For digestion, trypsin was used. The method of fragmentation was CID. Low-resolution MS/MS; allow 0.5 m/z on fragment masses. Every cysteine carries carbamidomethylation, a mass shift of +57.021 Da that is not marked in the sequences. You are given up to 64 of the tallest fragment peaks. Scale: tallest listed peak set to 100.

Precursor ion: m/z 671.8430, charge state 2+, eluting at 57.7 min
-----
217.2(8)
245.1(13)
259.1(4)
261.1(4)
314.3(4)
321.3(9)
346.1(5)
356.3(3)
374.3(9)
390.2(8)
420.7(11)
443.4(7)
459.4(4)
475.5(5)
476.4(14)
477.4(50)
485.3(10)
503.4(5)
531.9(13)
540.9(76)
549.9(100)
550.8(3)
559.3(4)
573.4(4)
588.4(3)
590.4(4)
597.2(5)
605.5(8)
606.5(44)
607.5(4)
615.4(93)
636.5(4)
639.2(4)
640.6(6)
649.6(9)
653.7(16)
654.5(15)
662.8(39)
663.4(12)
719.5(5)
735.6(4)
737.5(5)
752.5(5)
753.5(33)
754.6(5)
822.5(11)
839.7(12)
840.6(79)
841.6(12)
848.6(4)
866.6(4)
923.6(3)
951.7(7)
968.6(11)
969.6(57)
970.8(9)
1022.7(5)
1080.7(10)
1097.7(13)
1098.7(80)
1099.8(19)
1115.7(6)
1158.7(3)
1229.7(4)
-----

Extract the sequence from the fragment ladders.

The precursor ion (m/z 671.8430, charge 2+) has a neutral mass of 1341.671 Da.

y series (read from the C-terminus; start 19.018, water plus a proton):
y 321.3: +302.3 = a gap that this step does not resolve
y 477.4: +156.1 = maybe R, or G + V; order not shown
y 606.5: +129.1 = E
y 753.5: +147.0 = F
y 840.6: +87.1 = S
y 969.6: +129.0 = E
y 1098.7: +129.1 = E
y 1229.7: +131.0 = M
Remaining mass between the last y ion and MH+: 113.0 = L/I

b-ion series, N-terminus onward, starting at 1.007 (a proton):
b 374.3: +373.3 = a gap that this step does not resolve
b 503.4: +129.1 = E
b 590.4: +87.0 = S
b 737.5: +147.1 = F
b 866.6: +129.1 = E
b 923.6: +57.0 = G
b 1022.7: +99.1 = V
b 1158.7: +136.0 = a gap that this step does not resolve
Final b -> MH+ less water: 166.0 = a gap that this step does not resolve

The steps fix LMEESFEGV[136.0][166.0], where a mass stands for residues that they leave open. L stands for leucine or isoleucine, which have the same mass.

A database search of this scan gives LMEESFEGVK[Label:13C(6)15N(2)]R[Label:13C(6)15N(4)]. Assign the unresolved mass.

The gap of 136.0 is K[Label:13C(6)15N(2)], calculated 136.109.
The gap of 166.0 is R[Label:13C(6)15N(4)], calculated 166.109.
The whole peptide comes to 1341.672 Da, against 1341.671 measured.

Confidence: 99%
Labelled peaks: 217.2 a2, 321.3 y2, 356.3 b3-18, 374.3 b3, 459.4 y4-18, 476.4 y8-18(2+), 477.4 y4, 485.3 b4-18, 503.4 b4, 540.9 y9-18(2+), 549.9 y9(2+), 573.4 b5-17, 590.4 b5, 606.5 y5, 607.5 y5+i, 615.4 y10(2+), 662.8 prec-18(2+), 719.5 b6-18, 735.6 y6-18, 737.5 b6, 753.5 y6, 754.6 y6+i, 822.5 y7-18, 840.6 y7, 841.6 y7+i, 848.6 b7-18, 866.6 b7, 923.6 b8, 951.7 y8-18, 969.6 y8, 970.8 y8+i, 1022.7 b9, 1080.7 y9-18, 1098.7 y9, 1099.8 y9+i, 1158.7 b10, 1229.7 y10